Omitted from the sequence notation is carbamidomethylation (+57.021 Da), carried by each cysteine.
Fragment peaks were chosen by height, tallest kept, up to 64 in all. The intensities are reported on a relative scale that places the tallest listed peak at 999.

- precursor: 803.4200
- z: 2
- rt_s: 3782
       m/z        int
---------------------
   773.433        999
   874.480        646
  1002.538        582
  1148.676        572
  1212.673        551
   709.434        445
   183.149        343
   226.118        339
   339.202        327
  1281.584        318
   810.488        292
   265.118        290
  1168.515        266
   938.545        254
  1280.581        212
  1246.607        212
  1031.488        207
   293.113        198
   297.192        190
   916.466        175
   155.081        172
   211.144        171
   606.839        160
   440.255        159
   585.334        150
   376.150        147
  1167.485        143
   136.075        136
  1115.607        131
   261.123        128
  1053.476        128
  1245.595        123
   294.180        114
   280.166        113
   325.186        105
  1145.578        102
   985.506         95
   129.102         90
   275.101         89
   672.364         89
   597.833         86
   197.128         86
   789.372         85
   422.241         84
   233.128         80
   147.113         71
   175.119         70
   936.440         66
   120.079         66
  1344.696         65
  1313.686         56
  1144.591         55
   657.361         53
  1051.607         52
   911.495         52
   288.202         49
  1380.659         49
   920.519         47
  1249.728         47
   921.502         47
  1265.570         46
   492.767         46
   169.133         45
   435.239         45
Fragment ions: 773.433: y6; 874.480: y7; 1002.538: y8; 1148.676: y10-CH4SO; 1212.673: y10; 709.434: y6-CH4SO; 339.202: int(PLQ); 265.118: a2; 938.545: y8-CH4SO; 293.113: b2; 606.839: y10++; 376.150: b3-H2O; 136.075: Y immonium; 985.506: y8-NH3; 275.101: b2-H2O; 597.833: y10-H2O++; 175.119: y1; 657.361: y11++; 288.202: y2; 1249.728: y11-CH4SO; 492.767: y8-H2O++; 435.239: y3
Candidates, best first:
* EYTPLQTPQLM(ox)LR: 99%
Formula: C71H116N18O22S; Mass error: +1.4 ppm; Explained intensity: 52%; Bonds covered: 8 of 12; Species: Sordaria macrospora; Measured neutral mass: 1604.825 Da; Order not fixed by the main ion series: E1-Y2, P4-L5, P8-L10
Looks chimeric with: GPAVLDDFTASYGYK (2+, m/z 802.38): 147.113: y1; 155.081: b2; 226.118: b3; 325.186: b4; 789.372: y7; 936.440: y8

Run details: Organism of origin: Sordaria macrospora. Experimental condition: strain: R19027 (wild type); genotype: wild type; genome: PRJNA391581; material: mycelium; time: 7 days; medium: BMM liquid medium; method: trypsin digestion, pH 8. The protease here was trypsin.